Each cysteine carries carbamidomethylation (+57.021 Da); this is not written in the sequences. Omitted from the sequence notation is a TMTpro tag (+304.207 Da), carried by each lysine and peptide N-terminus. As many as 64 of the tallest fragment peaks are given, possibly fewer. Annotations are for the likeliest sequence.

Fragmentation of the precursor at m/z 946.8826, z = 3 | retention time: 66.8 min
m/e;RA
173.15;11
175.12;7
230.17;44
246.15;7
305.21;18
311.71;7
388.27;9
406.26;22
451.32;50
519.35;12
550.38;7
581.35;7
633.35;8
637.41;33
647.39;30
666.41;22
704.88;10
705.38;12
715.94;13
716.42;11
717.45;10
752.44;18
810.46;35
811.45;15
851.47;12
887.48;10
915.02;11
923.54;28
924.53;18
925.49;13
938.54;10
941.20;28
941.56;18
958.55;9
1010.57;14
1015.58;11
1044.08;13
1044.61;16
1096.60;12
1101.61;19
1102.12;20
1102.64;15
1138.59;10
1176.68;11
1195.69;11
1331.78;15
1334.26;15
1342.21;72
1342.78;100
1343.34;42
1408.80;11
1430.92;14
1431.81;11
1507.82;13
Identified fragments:
m/z 451.32: y1 +K
m/z 550.38: y2 +V
m/z 637.41: y3 +S
m/z 752.44: y4 +D
m/z 666.41: y6^2 +FK
m/z 715.94: y7^2 +V
m/z 915.02: y11^2
m/z 958.55: y12^2 +S
m/z 406.26: b1 +T
m/z 519.35: b2 +L
m/z 647.39: b3 +Q
m/z 810.46: b4 +Y
m/z 923.54: b5 +L
m/z 1010.57: b6 +S
m/z 1507.82: b11
m/z 1044.08: b13^2 +FK
m/z 1101.61: b14^2 +D
m/z 941.20: parent-17^3
m/z 305.21: intact tag
Peptide call: TLQYLSQGNVVFKDSVK
Probability: 99%
PTMs: only the fixed ones | Molecular formula: C111[13C]21H215N25[15N]6O36 | Precursor mass error: -7.5 ppm | From protein: Small ribosomal subunit protein mS25 (MRPS25, P82663) | Protein's organism: Homo sapiens | Neutral mass: 2837.626 Da | Residues whose order the peaks leave open: Q7-V10, F12-K13

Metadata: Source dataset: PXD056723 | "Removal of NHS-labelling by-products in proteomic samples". The study covers Homo sapiens and Bos taurus. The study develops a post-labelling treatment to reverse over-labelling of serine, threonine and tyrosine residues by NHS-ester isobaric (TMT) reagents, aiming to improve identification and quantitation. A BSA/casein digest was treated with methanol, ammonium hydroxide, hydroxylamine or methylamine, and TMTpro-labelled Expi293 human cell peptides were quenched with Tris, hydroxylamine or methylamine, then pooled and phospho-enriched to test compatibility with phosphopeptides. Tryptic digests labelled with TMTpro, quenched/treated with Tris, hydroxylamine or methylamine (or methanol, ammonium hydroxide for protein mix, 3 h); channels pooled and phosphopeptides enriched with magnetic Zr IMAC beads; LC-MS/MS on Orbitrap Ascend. Sample conditions: strain: Expi293; material: cell line tryptic peptides; treatment: Tris quench. The digestion used trypsin. The instrument in this experiment was Orbitrap Ascend; ions were fragmented by HCD.